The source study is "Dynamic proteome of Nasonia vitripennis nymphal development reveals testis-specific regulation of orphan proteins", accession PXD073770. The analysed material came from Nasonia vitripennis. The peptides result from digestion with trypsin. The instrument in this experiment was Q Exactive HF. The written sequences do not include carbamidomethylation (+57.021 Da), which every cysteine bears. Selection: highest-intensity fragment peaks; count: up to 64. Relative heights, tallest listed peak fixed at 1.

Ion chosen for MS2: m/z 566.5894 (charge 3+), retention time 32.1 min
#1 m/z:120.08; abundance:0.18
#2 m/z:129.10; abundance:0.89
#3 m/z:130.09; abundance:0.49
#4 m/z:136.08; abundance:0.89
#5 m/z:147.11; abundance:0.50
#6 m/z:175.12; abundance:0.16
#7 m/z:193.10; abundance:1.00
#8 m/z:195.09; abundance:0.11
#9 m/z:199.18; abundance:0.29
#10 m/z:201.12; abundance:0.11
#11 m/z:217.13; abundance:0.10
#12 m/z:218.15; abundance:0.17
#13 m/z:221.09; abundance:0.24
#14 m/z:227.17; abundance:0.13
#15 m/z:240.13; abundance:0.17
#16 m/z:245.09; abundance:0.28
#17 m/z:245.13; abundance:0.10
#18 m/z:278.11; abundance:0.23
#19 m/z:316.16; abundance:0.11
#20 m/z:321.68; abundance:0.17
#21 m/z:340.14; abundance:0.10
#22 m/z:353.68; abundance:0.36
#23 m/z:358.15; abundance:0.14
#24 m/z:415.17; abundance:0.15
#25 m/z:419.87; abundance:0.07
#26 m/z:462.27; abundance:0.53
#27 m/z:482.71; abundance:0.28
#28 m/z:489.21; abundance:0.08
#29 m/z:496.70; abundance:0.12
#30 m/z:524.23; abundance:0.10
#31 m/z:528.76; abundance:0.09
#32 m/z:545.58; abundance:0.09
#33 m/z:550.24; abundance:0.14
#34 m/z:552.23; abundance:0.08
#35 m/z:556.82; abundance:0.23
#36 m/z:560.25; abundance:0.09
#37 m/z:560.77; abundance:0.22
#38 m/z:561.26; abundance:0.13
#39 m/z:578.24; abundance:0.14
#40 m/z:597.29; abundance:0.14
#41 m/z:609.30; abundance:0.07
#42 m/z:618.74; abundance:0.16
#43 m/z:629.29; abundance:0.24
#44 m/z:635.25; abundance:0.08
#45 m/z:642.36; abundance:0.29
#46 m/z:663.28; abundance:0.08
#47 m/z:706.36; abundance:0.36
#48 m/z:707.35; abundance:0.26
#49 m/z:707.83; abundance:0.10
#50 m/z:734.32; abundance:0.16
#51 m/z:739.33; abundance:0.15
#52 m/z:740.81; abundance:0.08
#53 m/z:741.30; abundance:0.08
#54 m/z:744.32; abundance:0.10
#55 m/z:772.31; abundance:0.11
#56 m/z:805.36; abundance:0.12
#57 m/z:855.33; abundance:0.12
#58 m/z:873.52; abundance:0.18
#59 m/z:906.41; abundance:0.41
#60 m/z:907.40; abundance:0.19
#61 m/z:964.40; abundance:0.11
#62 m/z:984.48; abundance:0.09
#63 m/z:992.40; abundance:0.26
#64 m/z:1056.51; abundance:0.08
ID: GYGYHGYGHPM[Oxidation]PFAK
Confidence: 99%
Calculated mass: 1696.7456 Da
Precursor mass error: +0.4 ppm
Explained intensity: 72%
Backbone bonds with an ion: 11 of 14
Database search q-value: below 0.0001
Protein match: Uncharacterized protein (100118531, A0A7M6UVR8)
Residues: 187-201
Precursor neutral mass: 1696.746 Da
Order not shown by the fragments: G1-Y2, Y7-G8, P12-F13
Annotated peaks: 147.11 is y1, 218.15 is y2, 462.27 is y4, 609.30 is y5, 706.36 is y6, 353.68 is y6^2, 560.77 is y10^2, 629.29 is y11^2, 739.33 is y13^2, 221.09 is b2, 278.11 is b3, 578.24 is b5, 635.25 is b6, 855.33 is b8, 992.40 is b9, 496.70 is b9^2, 618.74 is b11^2, 740.81 is b13^2, 129.10 is y1-H2O, 130.09 is y1-NH3, 201.12 is y2-NH3, 642.36 is y6-CH4SO, 321.68 is y6-CH4SO^2, 528.76 is y10-CH4SO^2, 597.29 is y11-CH4SO^2, 193.10 is a2, 550.24 is a5, 964.40 is a9, 195.09 is internal HG, 217.13 is internal PF-CO, 245.09 is internal PM[Oxidation], 245.13 is internal PF, 316.16 is internal PFA, 358.15 is internal GYH, 415.17 is internal GYHG, 489.21 is internal PM[Oxidation]PF, 560.25 is internal PM[Oxidation]PFA, 120.08 is Imm-F, 136.08 is Imm-Y